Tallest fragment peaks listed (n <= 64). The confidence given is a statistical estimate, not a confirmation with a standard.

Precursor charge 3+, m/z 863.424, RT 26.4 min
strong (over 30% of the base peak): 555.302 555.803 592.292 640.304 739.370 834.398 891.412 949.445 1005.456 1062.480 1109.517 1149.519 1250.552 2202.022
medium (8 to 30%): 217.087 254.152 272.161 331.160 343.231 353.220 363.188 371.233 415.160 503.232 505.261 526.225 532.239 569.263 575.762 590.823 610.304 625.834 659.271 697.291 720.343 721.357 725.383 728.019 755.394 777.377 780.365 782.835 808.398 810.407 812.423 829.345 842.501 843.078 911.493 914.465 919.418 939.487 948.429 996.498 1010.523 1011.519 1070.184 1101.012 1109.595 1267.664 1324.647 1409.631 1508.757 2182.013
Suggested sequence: LASVPSGGGGGVAVASATSGGGGGGGASAAESK
Chance of being right: 99%
Modifications: none; Chemical formula: C104H174N34O43; Monoisotopic mass: 2587.2474 Da; Explained intensity: 51%; Backbone bonds with an ion: 18 of 32; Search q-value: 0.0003; Protein match: Large ribosomal subunit protein P2y (RPP2B, Q9SLF7); Location: 62-94; Precursor neutral mass: 2587.250 Da; Residues the ladder does not order: L1-S3, P5-V12, A15-S16, G26-A27, E31-K33
Peaks accounted for: b3-H2O (254.152), b3 (272.161), internal ASAT (331.160), a4 (343.231), b4-H2O (353.220), y3 (363.188), b4 (371.233), y13^2+ (503.232), y5 (505.261), y6 (592.292), y8 (720.343), y9 (777.377), y10 (834.398), y11 (891.412), a12 (911.493), b12 (939.487), y12 (948.429), y13 (1005.456), b13 (1010.523), y14 (1062.480), y29-NH3^2+ (1101.012), y29^2+ (1109.517), b14 (1109.595), y15 (1149.519), y16 (1250.552), b16 (1267.664), b19-H2O (1508.757)

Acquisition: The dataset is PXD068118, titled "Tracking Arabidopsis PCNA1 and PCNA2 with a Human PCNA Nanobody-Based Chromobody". Sample from Arabidopsis thaliana. The sample: material: flower buds; treatment: pull-down with RFP-Trap; extract: formaldehyde cross-linked RFP-Trap immunoprecipitate. Digestion enzyme: trypsin. MS/MS acquired on timsTOF Pro 2.